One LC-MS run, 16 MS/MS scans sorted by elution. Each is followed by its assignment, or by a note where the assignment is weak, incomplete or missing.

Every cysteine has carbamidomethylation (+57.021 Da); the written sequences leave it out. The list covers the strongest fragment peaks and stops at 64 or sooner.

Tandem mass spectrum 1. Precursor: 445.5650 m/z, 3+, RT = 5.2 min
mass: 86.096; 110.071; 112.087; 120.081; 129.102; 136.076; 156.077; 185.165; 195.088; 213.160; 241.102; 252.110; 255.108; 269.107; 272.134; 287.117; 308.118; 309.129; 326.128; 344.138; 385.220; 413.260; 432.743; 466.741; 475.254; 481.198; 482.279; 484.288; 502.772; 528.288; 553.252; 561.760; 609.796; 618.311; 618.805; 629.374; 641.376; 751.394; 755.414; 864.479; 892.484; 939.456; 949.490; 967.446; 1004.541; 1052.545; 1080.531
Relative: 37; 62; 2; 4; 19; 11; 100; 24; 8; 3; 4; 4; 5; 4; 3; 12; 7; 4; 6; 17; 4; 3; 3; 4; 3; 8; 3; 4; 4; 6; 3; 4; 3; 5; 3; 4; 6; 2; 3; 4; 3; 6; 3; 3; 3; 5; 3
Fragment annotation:
156.077  y1 +H
287.117  y2 +M
344.138  y3 +G
481.198  y4 +H
241.102  y4^2
561.760  y9^2
618.311  y10^2 +I
213.160  b2 +VI
484.288  b4 +DR
269.107  y2-18
326.128  y3-18
553.252  y9-17^2
609.796  y10-17^2
185.165  a2
195.088  int(HG)
252.110  int(NH)
272.134  int(DR)
309.129  int(NHG)
385.220  int(IDR)
413.260  int(RQK)
528.288  int(DRQK)
86.096  immonium L/I
110.071  immonium H
112.087  immonium R-17
Proposed peptide: VIDRQKNHGMH (90%)
Molecular formula: C55H91N21O16S
Backbone bonds with an ion: 7 of 10
Measured neutral mass: 1333.673 Da

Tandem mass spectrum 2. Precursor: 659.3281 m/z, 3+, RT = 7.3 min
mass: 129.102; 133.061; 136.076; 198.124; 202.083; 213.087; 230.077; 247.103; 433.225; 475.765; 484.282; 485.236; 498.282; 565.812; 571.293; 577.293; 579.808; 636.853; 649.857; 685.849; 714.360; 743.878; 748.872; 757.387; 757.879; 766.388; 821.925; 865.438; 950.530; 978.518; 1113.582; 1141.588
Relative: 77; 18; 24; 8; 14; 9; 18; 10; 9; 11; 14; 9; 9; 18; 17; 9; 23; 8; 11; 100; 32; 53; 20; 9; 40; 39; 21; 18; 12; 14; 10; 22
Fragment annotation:
133.061  y1 +N
247.103  y2 +N
498.282  b10^2
579.808  b11^2 +Y
685.849  b13^2 +PD
714.360  b14^2 +G
757.879  b15^2 +S
821.925  b16^2 +K
865.438  b17^2 +S
230.077  y2-17
433.225  b9-17^2
978.518  b10-17
1141.588  b11-17
571.293  b11-17^2
748.872  b15-18^2
129.102  a2
202.083  int(SN)
213.087  int(PD)
485.236  int(PDGSK)
136.076  immonium Y
Proposed peptide: VGGNRGRGQIYPDGSKSNN (90%)
Molecular formula: C80H130N30O29
Backbone bonds with an ion: 8 of 18
Measured neutral mass: 1974.962 Da

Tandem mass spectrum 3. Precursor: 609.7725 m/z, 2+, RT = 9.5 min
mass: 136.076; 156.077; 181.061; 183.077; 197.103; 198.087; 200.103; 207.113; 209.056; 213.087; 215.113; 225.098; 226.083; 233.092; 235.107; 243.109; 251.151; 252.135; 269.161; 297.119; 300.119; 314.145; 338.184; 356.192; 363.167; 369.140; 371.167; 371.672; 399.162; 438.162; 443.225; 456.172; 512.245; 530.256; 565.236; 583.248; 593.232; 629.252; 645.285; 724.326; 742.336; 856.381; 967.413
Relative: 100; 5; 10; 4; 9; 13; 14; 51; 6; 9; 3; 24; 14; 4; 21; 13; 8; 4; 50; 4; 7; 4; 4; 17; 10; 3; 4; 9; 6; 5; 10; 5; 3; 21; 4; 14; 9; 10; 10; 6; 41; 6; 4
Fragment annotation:
269.161  y2 +HL
356.192  y3 +S
443.225  y4 +S
530.256  y5 +S
645.285  y6 +D
742.336  y7 +P
371.672  y7^2
856.381  y8 +N
235.107  b2 +YA
363.167  b3 +Q
251.151  y2-18
338.184  y3-18
512.245  y5-18
724.326  y7-18
967.413  y9-17
207.113  a2
197.103  int(SH-28)
200.103  int(AQ)
213.087  int(PD)
215.113  int(QN-28)
225.098  int(SH)
243.109  int(QN)
300.119  int(PDS)
314.145  int(AQN)
399.162  int(SSSH)
136.076  immonium Y
Proposed peptide: YAQNPDSSSHL (99%)
Molecular formula: C51H75N15O20
Backbone bonds with an ion: 8 of 10
Measured neutral mass: 1217.530 Da

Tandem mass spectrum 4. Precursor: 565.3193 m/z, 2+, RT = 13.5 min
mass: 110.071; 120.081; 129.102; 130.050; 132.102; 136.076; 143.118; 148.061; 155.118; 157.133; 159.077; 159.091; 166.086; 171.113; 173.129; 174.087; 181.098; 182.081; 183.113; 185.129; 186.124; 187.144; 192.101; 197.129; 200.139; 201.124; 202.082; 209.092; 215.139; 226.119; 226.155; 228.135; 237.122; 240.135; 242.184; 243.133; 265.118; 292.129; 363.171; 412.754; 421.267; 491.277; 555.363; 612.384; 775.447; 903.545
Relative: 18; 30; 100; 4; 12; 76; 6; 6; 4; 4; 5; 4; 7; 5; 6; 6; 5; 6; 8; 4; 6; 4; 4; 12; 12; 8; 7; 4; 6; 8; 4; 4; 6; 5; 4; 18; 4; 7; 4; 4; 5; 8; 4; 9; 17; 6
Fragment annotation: none
Proposed peptide: no reliable match
Measured neutral mass: 1128.624 Da

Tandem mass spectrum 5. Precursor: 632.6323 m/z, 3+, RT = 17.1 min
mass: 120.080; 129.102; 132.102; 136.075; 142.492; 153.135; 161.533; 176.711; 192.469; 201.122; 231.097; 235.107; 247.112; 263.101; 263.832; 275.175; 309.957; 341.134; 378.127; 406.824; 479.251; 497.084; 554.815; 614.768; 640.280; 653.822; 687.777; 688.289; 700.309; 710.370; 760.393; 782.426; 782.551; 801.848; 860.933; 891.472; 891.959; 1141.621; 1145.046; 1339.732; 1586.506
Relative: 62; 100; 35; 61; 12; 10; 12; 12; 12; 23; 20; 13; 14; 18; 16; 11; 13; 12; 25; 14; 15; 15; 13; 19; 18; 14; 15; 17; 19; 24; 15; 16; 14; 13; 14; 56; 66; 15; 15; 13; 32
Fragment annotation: none
Proposed peptide: no peptide assigned
Measured neutral mass: 1894.875 Da

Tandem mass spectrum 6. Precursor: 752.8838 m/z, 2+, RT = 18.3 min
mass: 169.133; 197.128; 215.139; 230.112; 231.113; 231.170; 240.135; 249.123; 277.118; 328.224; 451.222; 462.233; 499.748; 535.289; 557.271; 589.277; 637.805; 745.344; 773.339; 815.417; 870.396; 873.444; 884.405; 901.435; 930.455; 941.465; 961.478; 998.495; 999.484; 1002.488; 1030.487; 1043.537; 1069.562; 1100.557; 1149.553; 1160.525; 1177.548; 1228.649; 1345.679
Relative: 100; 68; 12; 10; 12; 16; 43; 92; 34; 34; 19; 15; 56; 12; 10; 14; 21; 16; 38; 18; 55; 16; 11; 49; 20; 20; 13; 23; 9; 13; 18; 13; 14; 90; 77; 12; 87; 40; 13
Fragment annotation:
231.170  y2 +VL
328.224  y3 +P
815.417  y7
930.455  y8 +D
1043.537  y9 +I
1100.557  y10 +G
1228.649  y11 +K
277.118  b2 +FE
462.233  b4 +KG
961.478  b8
1177.548  b10 +SE
589.277  b10^2
637.805  b11^2 +P
1030.487  b9-18
1160.525  b10-17
249.123  a2
1149.553  a10
169.133  int(PV-28)
197.128  int(PV)
Proposed peptide: FEKGIDRDSEPVL (99%)
Molecular formula: C66H105N17O23
Backbone bonds with an ion: 8 of 12
Measured neutral mass: 1503.753 Da

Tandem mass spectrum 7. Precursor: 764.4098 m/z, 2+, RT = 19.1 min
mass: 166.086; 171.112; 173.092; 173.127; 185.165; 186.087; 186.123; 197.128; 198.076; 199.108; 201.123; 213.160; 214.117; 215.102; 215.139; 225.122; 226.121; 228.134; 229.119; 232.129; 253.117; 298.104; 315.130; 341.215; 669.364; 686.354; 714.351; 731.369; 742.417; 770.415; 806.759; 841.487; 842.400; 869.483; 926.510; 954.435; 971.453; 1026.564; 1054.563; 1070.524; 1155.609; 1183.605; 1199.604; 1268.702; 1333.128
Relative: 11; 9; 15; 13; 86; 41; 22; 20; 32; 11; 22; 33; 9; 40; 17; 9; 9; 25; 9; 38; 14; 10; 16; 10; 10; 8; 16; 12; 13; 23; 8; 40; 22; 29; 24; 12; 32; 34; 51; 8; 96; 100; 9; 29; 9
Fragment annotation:
232.129  y2 +NV
213.160  b2 +IV
341.215  b3 +Q
669.364  b6 +GRD
770.415  b7 +T
869.483  b8 +V
926.510  b9 +G
1054.563  b10 +Q
1183.605  b11 +E
214.117  y2-18
215.102  y2-17
185.165  a2
742.417  a7
841.487  a8
1026.564  a10
1155.609  a11
173.127  int(TV-28)
186.087  int(QG)
201.123  int(TV)
228.134  int(VQ)
315.130  int(GQE)
Proposed peptide: IVQGRDTVGQEINV (99%)
Molecular formula: C64H110N20O23
Backbone bonds with an ion: 9 of 13
Measured neutral mass: 1526.805 Da

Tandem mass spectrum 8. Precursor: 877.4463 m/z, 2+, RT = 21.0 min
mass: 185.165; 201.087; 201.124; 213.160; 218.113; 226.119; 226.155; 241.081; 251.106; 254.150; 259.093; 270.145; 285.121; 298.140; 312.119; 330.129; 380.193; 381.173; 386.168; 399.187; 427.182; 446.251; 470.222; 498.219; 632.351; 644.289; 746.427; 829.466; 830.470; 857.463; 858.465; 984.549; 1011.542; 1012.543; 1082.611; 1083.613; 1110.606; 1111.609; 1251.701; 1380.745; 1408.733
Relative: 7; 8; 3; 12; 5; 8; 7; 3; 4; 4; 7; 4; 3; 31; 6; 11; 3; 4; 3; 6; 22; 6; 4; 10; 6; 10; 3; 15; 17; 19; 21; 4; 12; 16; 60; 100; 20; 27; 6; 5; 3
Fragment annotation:
218.113  y3 +AGA
644.289  y7
446.251  b4
632.351  b6 +VS
857.463  b8 +PQ
1011.542  b10 +PG
1110.606  b11 +V
829.466  a8
1082.611  a11
858.465  b8+i
1111.609  b11+i
Proposed peptide: AAFRVSPQPGVPAEEAGA (90%)
Molecular formula: C77H120N22O25
Backbone bonds with an ion: 6 of 17
Measured neutral mass: 1752.878 Da

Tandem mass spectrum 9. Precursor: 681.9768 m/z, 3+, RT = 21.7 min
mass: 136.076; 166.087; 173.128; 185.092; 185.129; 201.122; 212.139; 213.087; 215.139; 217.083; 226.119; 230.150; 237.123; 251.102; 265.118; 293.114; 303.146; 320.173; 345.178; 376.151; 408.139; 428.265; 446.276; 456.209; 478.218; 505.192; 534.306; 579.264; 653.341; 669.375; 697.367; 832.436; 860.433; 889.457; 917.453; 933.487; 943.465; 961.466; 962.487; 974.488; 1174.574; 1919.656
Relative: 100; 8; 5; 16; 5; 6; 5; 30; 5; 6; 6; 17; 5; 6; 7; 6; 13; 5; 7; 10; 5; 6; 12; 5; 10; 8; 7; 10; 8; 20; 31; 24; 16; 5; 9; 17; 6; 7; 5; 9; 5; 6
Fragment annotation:
478.218  y4
579.264  y5 +T
320.173  b2 +YR
534.306  b4 +LT
697.367  b5 +Y
860.433  b6 +Y
217.083  y2-18
303.146  b2-17
943.465  b7-18
669.375  a5
832.436  a6
185.092  int(PD-28)
212.139  int(TK-18)
213.087  int(PD)
215.139  int(LT)
230.150  int(TK)
237.123  int(TY-28)
265.118  int(TY)
293.114  int(YE)
345.178  int(TKD)
376.151  int(PDY)
408.139  int(DYE)
505.192  int(PDYE)
136.076  immonium Y
Proposed peptide: YRLTYYTPDYETKDTD (90%)
Molecular formula: C92H130N20O33
Backbone bonds with an ion: 6 of 15
Measured neutral mass: 2042.909 Da

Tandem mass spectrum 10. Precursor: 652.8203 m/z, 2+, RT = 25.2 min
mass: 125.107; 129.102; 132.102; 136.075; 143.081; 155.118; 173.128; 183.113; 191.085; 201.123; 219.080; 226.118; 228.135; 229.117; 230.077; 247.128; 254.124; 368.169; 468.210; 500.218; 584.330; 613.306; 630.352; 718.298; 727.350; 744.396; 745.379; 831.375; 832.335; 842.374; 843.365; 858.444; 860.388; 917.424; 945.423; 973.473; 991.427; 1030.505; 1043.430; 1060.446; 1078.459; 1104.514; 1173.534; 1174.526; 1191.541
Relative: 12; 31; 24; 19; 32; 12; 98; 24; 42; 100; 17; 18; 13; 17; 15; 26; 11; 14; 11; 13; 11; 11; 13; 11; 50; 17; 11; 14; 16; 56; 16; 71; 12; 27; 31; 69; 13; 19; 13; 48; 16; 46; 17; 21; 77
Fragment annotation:
132.102  y1 +L
247.128  y2 +D
630.352  y5 +RNL
744.396  y6 +N
858.444  y7 +N
973.473  y8 +D
1104.514  y9 +M
1191.541  y10 +S
201.123  b2 +LS
831.375  b7
945.423  b8 +N
1173.534  b10 +LD
229.117  y2-18
1174.526  y10-17
183.113  b2-18
173.128  a2
917.424  a8
191.085  int(SM-28)
219.080  int(SM)
228.135  int(NL)
230.077  int(DN)
500.218  int(DNNR)
Proposed peptide: LSMDNNRNLDL (90%)
Molecular formula: C52H89N17O20S
Backbone bonds with an ion: 10 of 10
Measured neutral mass: 1303.626 Da

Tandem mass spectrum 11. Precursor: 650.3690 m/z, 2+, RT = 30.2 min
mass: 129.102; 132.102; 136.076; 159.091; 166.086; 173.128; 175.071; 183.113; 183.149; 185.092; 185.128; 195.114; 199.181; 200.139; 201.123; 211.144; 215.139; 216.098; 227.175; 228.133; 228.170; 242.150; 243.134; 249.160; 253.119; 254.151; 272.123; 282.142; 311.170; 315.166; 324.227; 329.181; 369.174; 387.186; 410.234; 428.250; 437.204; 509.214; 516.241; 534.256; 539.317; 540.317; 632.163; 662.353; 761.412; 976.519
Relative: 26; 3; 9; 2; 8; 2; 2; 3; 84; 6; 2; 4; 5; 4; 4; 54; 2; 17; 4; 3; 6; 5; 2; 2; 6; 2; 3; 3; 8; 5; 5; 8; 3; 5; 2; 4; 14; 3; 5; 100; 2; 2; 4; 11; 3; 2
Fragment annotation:
166.086  y1 +F
253.119  y2 +S
437.204  y4 +PS
534.256  y5 +P
662.353  y6 +K
761.412  y7 +V
976.519  y9 +SQ
211.144  b2 +PL
324.227  b3 +L
539.317  b5 +SQ
516.241  y5-18
183.149  a2
173.128  int(LS-28)
175.071  int(SS)
183.113  int(LS-18)
185.092  int(PS)
195.114  int(PP)
199.181  int(LL-28)
200.139  int(QV-28)
201.123  int(LS)
216.098  int(SQ)
227.175  int(LL)
228.133  int(QV)
228.170  int(VK)
272.123  int(PSS)
282.142  int(PPS)
311.170  int(LSQ-18)
315.166  int(SQV)
329.181  int(LSQ)
369.174  int(PPSS)
428.250  int(LSQV)
Proposed peptide: PLLSQVKPPSSF (99%)
Molecular formula: C61H98N14O17
Backbone bonds with an ion: 8 of 11
Measured neutral mass: 1298.723 Da

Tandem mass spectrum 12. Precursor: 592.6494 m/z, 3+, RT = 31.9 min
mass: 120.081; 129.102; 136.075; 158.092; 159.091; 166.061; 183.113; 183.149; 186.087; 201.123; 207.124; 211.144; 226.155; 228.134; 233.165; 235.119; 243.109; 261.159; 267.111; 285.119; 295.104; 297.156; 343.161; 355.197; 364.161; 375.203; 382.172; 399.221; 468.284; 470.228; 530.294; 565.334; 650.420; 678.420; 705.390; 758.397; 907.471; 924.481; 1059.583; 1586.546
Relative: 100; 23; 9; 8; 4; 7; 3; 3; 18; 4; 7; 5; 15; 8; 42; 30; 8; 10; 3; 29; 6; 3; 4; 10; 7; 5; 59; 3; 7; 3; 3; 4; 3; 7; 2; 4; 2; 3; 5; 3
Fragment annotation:
285.119  y2 +HE
382.172  y3 +P
705.390  y6 +IPL
1059.583  y9 +PKE
530.294  y9^2
758.397  y14^2
261.159  b2 +FL
375.203  b3 +N
267.111  y2-18
364.161  y3-18
233.165  a2
158.092  int(NA-28)
183.149  int(IP-28)
186.087  int(NA)
207.124  int(PH-28)
211.144  int(IP)
226.155  int(PK)
228.134  int(LN)
235.119  int(PH)
243.109  int(NAG)
343.161  int(AGVD)
355.197  int(PKE)
468.284  int(PKEI)
470.228  int(DPKE)
565.334  int(PKEIP)
678.420  int(PKEIPL)
120.081  immonium F
Proposed peptide: FLNAGVDPKEIPLPHE (90%)
Molecular formula: C82H126N20O24
Backbone bonds with an ion: 6 of 15
Measured neutral mass: 1774.926 Da

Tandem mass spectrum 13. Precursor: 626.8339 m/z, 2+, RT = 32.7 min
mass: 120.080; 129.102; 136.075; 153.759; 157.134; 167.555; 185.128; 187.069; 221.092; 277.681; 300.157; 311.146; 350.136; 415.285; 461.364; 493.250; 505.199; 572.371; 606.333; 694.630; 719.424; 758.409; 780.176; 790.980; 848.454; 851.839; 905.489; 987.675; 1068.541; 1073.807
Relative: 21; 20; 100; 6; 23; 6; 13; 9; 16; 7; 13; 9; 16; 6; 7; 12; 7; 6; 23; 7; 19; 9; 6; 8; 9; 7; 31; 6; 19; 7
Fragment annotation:
493.250  y4
606.333  y5 +I
719.424  y6 +I
848.454  y7 +E
905.489  y8 +G
1068.541  y9 +Y
185.128  b2 +LA
157.134  a2
187.069  int(GE)
221.092  int(YG)
300.157  int(GEI)
350.136  int(YGE)
120.080  immonium F
136.075  immonium Y
Proposed peptide: LAYGEIINGRF (90%)
Molecular formula: C58H89N15O16
Backbone bonds with an ion: 6 of 10
Measured neutral mass: 1251.653 Da

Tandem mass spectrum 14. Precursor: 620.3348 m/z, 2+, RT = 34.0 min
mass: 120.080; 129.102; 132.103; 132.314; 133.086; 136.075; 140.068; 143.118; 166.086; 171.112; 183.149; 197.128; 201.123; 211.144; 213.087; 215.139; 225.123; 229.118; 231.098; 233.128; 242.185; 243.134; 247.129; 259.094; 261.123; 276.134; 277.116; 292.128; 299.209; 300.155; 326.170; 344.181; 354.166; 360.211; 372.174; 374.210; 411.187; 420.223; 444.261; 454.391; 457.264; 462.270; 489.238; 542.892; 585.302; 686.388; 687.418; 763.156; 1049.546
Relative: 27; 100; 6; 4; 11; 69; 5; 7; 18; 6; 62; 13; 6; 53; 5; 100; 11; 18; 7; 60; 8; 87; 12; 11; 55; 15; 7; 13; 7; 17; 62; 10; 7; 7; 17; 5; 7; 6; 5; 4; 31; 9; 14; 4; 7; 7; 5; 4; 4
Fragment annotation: none
Proposed peptide: unknown
Measured neutral mass: 1238.655 Da

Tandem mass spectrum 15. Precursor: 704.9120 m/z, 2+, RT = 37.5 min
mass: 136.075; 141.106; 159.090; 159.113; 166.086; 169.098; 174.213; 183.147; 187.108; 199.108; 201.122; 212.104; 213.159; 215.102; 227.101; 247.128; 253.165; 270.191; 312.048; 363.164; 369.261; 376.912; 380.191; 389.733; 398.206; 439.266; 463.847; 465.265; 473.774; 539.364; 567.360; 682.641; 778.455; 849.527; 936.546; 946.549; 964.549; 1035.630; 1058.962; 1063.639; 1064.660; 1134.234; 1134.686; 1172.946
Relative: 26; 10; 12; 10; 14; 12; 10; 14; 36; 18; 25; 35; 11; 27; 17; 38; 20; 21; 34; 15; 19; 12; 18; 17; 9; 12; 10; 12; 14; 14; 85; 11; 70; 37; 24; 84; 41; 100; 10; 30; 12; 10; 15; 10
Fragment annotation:
247.128  y2 +DL
270.191  b2 +LR
369.261  b3 +V
567.360  b5 +PT
778.455  b7 +PN
389.733  b7^2
439.266  b8^2 +V
964.549  b9 +S
1063.639  b10 +V
253.165  b2-17
946.549  b9-18
473.774  b9-18^2
539.364  a5
1035.630  a10
159.113  int(VS-28)
169.098  int(VS-18)
187.108  int(VS)
199.108  int(PT)
212.104  int(PN)
215.102  int(VD)
Proposed peptide: LRVPTPNVSVVDL (99%)
Molecular formula: C63H109N17O19
Backbone bonds with an ion: 8 of 12
Measured neutral mass: 1407.809 Da

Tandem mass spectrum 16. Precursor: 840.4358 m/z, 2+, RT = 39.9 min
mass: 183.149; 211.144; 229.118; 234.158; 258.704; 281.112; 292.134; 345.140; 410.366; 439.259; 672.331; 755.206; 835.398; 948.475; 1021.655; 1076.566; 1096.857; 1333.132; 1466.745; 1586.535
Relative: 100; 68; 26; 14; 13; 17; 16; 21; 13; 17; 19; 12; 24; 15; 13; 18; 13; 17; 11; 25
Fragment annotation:
281.112  y2 +DF
345.140  b3 +TDQ
672.331  b6 +AKQ
835.398  b7 +Y
948.475  b8 +L
Proposed peptide: TDQAKQYLQPIIDF (90%)
Molecular formula: C77H118N18O24
Backbone bonds with an ion: 5 of 13
Measured neutral mass: 1678.857 Da

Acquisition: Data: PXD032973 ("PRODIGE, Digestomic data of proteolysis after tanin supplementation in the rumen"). Organism(s): Medicago x varia. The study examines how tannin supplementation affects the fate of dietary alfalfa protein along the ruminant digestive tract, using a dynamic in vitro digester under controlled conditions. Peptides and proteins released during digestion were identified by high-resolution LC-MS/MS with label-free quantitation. Protease digestion: not performed.